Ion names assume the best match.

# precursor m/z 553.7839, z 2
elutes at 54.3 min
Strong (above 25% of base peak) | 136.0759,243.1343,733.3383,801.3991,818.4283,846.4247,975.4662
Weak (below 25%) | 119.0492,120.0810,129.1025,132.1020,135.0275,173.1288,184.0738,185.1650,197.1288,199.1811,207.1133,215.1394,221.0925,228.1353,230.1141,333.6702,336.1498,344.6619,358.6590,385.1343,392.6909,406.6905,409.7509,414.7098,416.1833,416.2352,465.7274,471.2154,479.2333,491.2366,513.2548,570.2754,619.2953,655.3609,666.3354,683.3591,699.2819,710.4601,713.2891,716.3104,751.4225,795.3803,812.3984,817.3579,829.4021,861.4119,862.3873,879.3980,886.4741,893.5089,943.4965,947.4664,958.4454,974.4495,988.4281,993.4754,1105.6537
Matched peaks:
132.1020: y1
886.4741: y7
943.4965: y8
221.0925: b2
491.2366: b4
619.2953: b5
733.3383: b6
846.4247: b7
975.4662: b8
243.1343: y2-H2O
716.3104: b6-NH3
358.6590: b6-NH3(2+)
829.4021: b7-NH3
414.7098: b7-H2O(2+)
958.4454: b8-NH3
479.2333: b8-H2O(2+)
818.4283: a7
947.4664: a8
228.1353: int. NL
513.2548: int. NRQN
136.0759: imm. Y
Candidate peptides:
* YGNRQNLEL - very high, 99%
Chemical formula: C47H75N15O16; Calculated mass: 1105.5516 Da; Precursor error: +1.5 ppm; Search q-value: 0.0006; Source protein: Serine/threonine-protein phosphatase 6 regulatory ankyrin repeat subunit C (ANKRD52, Q8NB46); Neutral mass: 1105.553 Da; Order taken from the database: N3-R4

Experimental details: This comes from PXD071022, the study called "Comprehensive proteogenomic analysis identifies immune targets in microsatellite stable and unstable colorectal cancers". Derived from Homo sapiens. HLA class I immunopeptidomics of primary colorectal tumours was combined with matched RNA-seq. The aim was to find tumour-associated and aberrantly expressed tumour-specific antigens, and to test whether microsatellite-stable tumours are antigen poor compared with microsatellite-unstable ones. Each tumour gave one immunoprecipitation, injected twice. The sample: material: primary tumor tissue (colon); clinical group: gastrointestinal stromal tumor; extract: HLA class I peptides (W6/32 immunoprecipitation). These peptides were analyzed without prior protease digestion. Run on Orbitrap Ascend.